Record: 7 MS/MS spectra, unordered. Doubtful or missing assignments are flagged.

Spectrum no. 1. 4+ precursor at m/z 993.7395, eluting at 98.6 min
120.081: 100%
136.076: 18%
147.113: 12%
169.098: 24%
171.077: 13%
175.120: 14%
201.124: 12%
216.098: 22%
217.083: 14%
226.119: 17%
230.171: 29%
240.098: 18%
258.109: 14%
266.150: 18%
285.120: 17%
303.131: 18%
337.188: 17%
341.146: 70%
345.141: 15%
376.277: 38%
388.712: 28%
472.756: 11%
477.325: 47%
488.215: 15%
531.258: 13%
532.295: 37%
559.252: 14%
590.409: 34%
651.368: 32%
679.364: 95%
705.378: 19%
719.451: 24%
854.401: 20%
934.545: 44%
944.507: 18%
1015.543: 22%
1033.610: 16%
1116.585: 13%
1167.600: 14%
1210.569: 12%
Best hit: STNFPPAATSGGSGAVEQAPAGDFASSLSEFVSQELTK(tmt), probability 60%
Fragment annotation: y(1) 376.277; y(2) 477.325; y(3) 590.409; y(4) 719.451; y(6) 934.545; y(7) 1033.610; b(3) 303.131; b(2)-H2O 171.077; b(3)-H2O 285.120; SGA internal 216.098; PAG internal 226.119; PPA internal 266.150; PPAA internal 337.188; PAGD internal 341.146; SQE internal 345.141; PAGDF internal 488.215; PAGDFA internal 559.252; imm F 120.081; whole tag 230.171

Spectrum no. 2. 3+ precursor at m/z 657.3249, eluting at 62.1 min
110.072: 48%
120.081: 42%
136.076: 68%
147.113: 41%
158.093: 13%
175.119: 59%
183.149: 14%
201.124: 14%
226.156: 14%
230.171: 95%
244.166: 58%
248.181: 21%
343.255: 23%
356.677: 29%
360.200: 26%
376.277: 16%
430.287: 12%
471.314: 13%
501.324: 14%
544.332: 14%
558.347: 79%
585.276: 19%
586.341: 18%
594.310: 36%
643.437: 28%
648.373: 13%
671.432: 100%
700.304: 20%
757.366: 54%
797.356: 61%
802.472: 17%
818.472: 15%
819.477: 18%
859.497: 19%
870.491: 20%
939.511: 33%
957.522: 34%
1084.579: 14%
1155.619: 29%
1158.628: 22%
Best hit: (tmt)-LSAGLMGANEPN(-nh3)QDGQR, probability 65%; or (tmt)-LSAGLMGANEPNQ(-nh3)DGQR, probability 5%
These differ only in where the modification sits.
Fragment annotation (best match): y(1) 175.119; y(3) 360.200; y(6) 700.304; y(7) 797.356; b(1) 343.255; b(2) 430.287; b(3) 501.324; b(4) 558.347; b(5) 671.432; b(6) 802.472; b(7) 859.497; y(1)-NH3 158.093; y(5)-H2O 585.276; a(5) 643.437; whole tag 230.171

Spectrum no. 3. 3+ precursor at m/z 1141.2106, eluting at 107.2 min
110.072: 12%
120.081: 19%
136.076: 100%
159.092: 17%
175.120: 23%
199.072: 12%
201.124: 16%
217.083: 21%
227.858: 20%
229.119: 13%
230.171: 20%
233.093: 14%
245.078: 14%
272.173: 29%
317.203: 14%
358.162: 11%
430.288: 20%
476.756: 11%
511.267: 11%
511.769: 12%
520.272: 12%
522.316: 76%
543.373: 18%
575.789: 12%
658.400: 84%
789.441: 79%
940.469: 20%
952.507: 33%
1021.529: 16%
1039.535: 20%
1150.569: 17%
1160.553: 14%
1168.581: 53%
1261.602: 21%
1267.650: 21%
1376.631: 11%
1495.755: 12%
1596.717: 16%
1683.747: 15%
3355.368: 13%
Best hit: (tmt)-SLIDMYSEVLDELSGYDTGYTMADHLPR via the M+1 peak, probability 99%
Fragment annotation: y(1) 175.120; y(2) 272.173; y(4) 522.316; y(8) 940.469; y(10) 1160.553; y(11) 1261.602; y(12) 1376.631; y(14) 1596.717; y(15) 1683.747; b(1) 317.203; b(2) 430.288; b(3) 543.373; b(4) 658.400; b(5) 789.441; b(6) 952.507; b(7) 1039.535; b(8) 1168.581; b(9) 1267.650; b(11) 1495.755; b(7)-H2O 1021.529; b(8)-H2O 1150.569; SE-H2O internal 199.072; LS internal 201.124; SE internal 217.083; ID internal 229.119; DE internal 245.078; LDE internal 358.162; imm H 110.072; imm Y 136.076; whole tag 230.171

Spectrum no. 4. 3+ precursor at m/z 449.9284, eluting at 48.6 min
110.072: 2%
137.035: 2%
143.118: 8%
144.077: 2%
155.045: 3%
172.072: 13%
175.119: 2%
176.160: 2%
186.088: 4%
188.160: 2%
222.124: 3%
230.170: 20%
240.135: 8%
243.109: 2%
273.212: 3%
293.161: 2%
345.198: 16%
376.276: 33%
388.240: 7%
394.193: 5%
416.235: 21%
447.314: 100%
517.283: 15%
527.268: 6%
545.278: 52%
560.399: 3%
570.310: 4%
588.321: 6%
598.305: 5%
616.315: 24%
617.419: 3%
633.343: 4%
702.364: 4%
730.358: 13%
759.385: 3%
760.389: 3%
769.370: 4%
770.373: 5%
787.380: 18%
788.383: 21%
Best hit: (tmt)-DAEANGIAK(tmt) via the M+1 peak, probability 99%
Protein: Probable methylcrotonoyl-CoA carboxylase beta chain, mitochondrial (Mccc2, Q9V9A7)
Position in protein: 427-435
Fragment annotation: y(1) 376.276; y(2) 447.314; y(3) 560.399; y(4) 617.419; b(1) 345.198; b(2) 416.235; b(3) 545.278; b(4) 616.315; b(5) 730.358; b(6) 787.380; b(3)-H2O 527.268; b(4)-H2O 598.305; b(6)-H2O 769.370; a(2) 388.240; a(3) 517.283; a(4) 588.321; a(5) 702.364; a(6) 759.385; NG-CO internal 144.077; NG internal 172.072; AN internal 186.088; ANG internal 243.109; whole tag 230.170; a(6) isotope 760.389; b(6)-H2O isotope 770.373; b(6) isotope 788.383

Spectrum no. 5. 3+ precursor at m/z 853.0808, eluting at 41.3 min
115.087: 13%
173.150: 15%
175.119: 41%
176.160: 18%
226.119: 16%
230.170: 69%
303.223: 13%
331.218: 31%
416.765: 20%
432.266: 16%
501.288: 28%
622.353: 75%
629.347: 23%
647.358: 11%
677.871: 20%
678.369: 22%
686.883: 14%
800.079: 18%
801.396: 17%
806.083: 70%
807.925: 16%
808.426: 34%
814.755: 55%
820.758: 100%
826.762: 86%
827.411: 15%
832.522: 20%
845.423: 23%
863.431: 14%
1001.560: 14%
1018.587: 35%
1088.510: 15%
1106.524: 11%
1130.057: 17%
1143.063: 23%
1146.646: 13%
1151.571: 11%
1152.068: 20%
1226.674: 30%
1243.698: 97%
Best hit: (tmt)-TTSQT(ph)DNEQPQGETAQK(tmt)R, probability 75%; or (tmt)-TTS(ph)QTDNEQPQGETAQK(tmt)R, probability 20%
These differ only in where the modification sits.
Protein: LD30155p (lost, Q9VN21)
Position in protein: 312-329
Fragment annotation (best match): y(1) 175.119; y(5) 832.522; y(5)^2 416.765; y(7) 1018.587; y(8) 1146.646; y(9) 1243.698; y(9)^2 622.353; y(12)^2 807.925; b(1) 331.218; b(2) 432.266; b(4) 647.358; y(7)-NH3 1001.560; y(9)-NH3 1226.674; y(10)-NH3^2 677.871; b(3)-H2O 501.288; b(4)-H2O 629.347; b(6)-H3PO4 845.423; b(8)-H3PO4 1088.510; a(1) 303.223; QP internal 226.119; whole tag 230.170; y(10)-NH3^2 isotope 678.369

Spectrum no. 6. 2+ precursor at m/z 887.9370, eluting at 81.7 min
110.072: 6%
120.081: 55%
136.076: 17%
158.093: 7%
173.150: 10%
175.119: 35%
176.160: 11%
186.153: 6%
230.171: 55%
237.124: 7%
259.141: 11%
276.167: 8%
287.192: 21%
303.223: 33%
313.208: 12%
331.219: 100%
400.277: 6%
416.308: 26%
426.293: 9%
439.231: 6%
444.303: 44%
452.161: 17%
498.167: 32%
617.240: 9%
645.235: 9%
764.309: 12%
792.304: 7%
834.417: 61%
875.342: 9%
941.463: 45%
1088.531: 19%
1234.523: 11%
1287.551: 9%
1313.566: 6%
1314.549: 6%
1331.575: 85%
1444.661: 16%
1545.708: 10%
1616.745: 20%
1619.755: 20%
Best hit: (tmt)-TIPMDGD(-h2o)FFTYTR, probability 45%; or (tmt)-TIPMD(-h2o)GDFFTYTR, probability 45%
These differ only in where the modification sits.
Fragment annotation (best match): y(1) 175.119; y(2) 276.167; y(3) 439.231; y(6) 834.417; y(10) 1234.523; y(11) 1331.575; y(12) 1444.661; b(1) 331.219; b(2) 444.303; b(7) 941.463; b(8) 1088.531; y(1)-NH3 158.093; y(2)-NH3 259.141; y(11)-H2O 1313.566; y(11)-NH3 1314.549; b(2)-H2O 426.293; a(1) 303.223; a(2) 416.308; PMDGD(-h2o) internal 498.167; PMDGD(-h2o)F internal 645.235; imm F 120.081; imm Y 136.076; whole tag 230.171

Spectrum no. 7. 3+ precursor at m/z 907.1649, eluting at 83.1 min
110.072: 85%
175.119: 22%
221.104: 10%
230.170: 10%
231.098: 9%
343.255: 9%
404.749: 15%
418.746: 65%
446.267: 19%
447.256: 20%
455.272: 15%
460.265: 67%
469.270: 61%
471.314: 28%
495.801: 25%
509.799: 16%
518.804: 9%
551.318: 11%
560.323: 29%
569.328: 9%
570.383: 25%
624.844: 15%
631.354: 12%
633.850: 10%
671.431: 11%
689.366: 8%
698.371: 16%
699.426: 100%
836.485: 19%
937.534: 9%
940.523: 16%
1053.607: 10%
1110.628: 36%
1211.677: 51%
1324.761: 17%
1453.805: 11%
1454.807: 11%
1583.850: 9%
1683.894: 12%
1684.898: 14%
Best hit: (tmt)-LQVEHTVTEEITGID(-h2o)LVQSQIR, probability 85%
Protein: Pyruvate carboxylase (Pcb, Q0E9E2)
Position in protein: 331-352
Fragment annotation: y(1) 175.119; y(5) 631.354; y(8) 940.523; y(9) 1053.607; y(10) 1110.628; y(11) 1211.677; y(12) 1324.761; y(13) 1453.805; y(15) 1683.894; b(1) 343.255; b(2) 471.314; b(3) 570.383; b(4) 699.426; b(5) 836.485; b(5)^2 418.746; b(6) 937.534; b(6)^2 469.270; b(7)^2 518.804; b(8)^2 569.328; b(9)^2 633.850; b(10)^2 698.371; b(6)-H2O^2 460.265; b(7)-H2O^2 509.799; b(8)-H2O^2 560.323; b(9)-H2O^2 624.844; b(10)-H2O^2 689.366; a(4) 671.431; TE internal 231.098; imm H 110.072; whole tag 230.170; y(13) isotope 1454.807; y(15) isotope 1684.898

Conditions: Taxon: Drosophila melanogaster. Recorded for this sample: extract: iPOND streptavidin pull-down of EdU-labelled nascent chromatin; multiplexed conditions: EdU pulse and thymidine chase replicates. Enzymatic digestion was performed using trypsin. Fragmented by HCD.